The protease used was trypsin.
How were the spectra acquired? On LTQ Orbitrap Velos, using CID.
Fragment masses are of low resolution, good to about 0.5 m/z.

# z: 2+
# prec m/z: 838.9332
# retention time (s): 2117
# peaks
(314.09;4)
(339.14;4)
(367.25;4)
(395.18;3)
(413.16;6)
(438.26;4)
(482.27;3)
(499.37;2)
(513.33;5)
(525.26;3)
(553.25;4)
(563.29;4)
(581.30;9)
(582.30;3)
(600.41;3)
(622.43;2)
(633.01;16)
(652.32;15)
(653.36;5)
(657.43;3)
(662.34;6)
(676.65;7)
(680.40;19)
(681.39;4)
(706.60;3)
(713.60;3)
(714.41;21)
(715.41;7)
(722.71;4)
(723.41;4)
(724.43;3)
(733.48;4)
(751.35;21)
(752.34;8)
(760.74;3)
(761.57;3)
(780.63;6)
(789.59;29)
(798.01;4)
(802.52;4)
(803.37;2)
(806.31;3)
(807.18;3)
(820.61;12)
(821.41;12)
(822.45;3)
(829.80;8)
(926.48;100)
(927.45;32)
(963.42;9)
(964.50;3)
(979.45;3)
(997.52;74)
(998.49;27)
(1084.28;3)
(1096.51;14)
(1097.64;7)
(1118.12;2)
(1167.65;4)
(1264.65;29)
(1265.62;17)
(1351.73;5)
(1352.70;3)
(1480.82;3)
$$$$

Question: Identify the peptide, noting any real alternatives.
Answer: VPESPAVAPDGGSPAAVR (99%)

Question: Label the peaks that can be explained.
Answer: 395.18 (b4-H2O), 413.16 (b4), 482.27 (a5), 499.37 (y11 2+), 513.33 (y5), 553.25 (a6), 563.29 (b6-H2O), 581.30 (b6), 600.41 (y6), 633.01 (y14 2+), 652.32 (a7), 657.43 (y7), 662.34 (b7-H2O), 680.40 (b7), 681.39 (b7 isotope), 714.41 (y8), 715.41 (y8 isotope), 723.41 (a8), 733.48 (b8-H2O), 751.35 (b8), 752.34 (b8 isotope), 789.59 (y17 2+), 926.48 (y10), 927.45 (y10 isotope), 963.42 (b10), 964.50 (b10 isotope), 979.45 (y11-H2O), 997.52 (y11), 998.49 (y11 isotope), 1096.51 (y12), 1097.64 (y12 isotope), 1167.65 (y13), 1264.65 (y14), 1265.62 (y14 isotope), 1351.73 (y15), 1352.70 (y15 isotope), 1480.82 (y16)

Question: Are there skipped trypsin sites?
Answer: No.

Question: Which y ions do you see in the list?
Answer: y5, y6, y7, y8, y10, y11, y12, y13, y14, y15, y16 and y17.